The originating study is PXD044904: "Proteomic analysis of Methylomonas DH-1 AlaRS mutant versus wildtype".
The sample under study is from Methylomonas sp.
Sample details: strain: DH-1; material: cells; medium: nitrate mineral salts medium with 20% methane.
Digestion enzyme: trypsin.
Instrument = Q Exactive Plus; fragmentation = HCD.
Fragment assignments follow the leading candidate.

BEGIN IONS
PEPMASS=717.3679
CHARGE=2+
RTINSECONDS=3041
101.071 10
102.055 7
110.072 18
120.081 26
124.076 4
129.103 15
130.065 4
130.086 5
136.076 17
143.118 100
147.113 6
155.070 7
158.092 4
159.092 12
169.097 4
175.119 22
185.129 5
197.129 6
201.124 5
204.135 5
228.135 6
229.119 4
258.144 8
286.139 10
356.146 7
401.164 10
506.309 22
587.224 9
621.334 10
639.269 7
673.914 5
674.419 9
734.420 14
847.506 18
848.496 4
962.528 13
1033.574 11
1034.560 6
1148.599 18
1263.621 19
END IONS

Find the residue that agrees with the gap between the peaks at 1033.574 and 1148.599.
The gap is 115.025, which matches aspartate (D), residue mass 115.027.

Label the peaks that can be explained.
[(175.12, "y1 +R"), (506.31, "y4 +FLA"), (621.33, "y5 +D"), (734.42, "y6 +I"), (847.51, "y7 +I"), (962.53, "y8 +D"), (1033.57, "y9 +A"), (1148.60, "y10 +D"), (1263.62, "y11 +D"), (286.14, "b2 +[Carbamidomethyl]-ID"), (401.16, "b3 +D"), (587.22, "b5 +AD"), (158.09, "y1-NH3"), (143.12, "a1"), (258.14, "a2"), (185.13, "LA internal"), (201.12, "DI-CO internal"), (229.12, "DI internal"), (120.08, "imm. F")]

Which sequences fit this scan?
[Carbamidomethyl]-IDDADIIDFLAR
Certainty: 85%

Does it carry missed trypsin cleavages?
No missed sites.

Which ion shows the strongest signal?
m/z 143.118: a1, the first residue (I), charge 1+, minus CO.

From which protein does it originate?
Capsule biosynthesis protein (A1507_16355, A0A177N760, Methylomonas koyamae), residues 410 to 421; the same sequence is also encoded elsewhere (other genes: 1).

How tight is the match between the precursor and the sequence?
Expected m/z 717.3672; deviation +1.0 ppm.